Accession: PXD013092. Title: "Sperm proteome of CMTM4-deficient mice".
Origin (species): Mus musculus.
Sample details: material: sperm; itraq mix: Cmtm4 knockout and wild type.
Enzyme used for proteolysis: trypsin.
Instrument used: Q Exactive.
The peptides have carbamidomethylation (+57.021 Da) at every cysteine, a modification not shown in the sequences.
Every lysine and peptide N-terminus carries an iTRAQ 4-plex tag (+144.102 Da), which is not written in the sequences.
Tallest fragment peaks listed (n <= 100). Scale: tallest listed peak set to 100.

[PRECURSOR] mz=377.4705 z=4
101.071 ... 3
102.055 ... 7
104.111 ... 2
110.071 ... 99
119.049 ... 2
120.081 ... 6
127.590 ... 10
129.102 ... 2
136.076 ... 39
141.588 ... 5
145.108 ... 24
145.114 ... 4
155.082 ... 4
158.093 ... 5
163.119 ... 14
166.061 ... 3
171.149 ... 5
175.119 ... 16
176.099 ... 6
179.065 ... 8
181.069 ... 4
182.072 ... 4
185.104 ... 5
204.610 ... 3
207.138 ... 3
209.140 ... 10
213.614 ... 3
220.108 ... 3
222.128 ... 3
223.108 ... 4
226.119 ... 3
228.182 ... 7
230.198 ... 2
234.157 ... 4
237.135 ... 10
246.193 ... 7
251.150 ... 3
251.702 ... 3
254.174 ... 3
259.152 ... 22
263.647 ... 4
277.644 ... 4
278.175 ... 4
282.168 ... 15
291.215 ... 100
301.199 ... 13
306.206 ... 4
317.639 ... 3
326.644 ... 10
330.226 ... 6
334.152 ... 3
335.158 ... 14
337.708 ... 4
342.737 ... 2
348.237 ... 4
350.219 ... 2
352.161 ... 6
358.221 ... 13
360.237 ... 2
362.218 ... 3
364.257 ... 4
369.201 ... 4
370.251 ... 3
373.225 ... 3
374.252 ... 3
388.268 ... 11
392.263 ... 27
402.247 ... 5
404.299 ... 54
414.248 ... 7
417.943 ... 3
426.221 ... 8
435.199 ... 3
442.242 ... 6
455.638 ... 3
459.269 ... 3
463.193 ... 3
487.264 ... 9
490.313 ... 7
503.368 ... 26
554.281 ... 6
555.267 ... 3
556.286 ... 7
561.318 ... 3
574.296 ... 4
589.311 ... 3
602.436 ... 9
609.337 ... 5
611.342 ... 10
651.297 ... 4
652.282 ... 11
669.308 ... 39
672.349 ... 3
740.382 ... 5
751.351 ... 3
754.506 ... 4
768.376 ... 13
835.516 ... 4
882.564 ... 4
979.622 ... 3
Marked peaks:
mz,ion
101.071,imm. Q
110.071,imm. H
141.588,b_1++
145.108,tag ion
176.099,b_2-H2O++
185.104,b_2++
204.610,b_3-H2O++
209.140,int(VH-CO)
213.614,b_3++
237.135,int(VH)
254.174,a_1
277.644,b_4++
282.168,b_1
291.215,y_1
326.644,b_5-NH3++
335.158,b_5++
352.161,int(DVH)
369.201,b_2
370.251,y_5++
404.299,y_2
426.221,b_3
503.368,y_3
554.281,b_4
602.436,y_4
651.297,b_5-H2O
652.282,b_5-NH3
669.308,b_5
740.382,a_6
751.351,b_6-NH3
768.376,b_6
Peptide matches:
  HSGQDVHVVLK | confident, 99%
Formula: C61[13C]6H111N19[15N]2O18 | Calculated monoisotopic mass: 1505.8558 Da | Mass error: -1.9 ppm | Bond coverage: 10 of 10 | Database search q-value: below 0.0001 | Source protein: NSFL1 cofactor p47 (Nsfl1c, Q9CZ44) | Residues: 175-185 | Protein's organism: Mus musculus | Order not fixed by the main ion series: none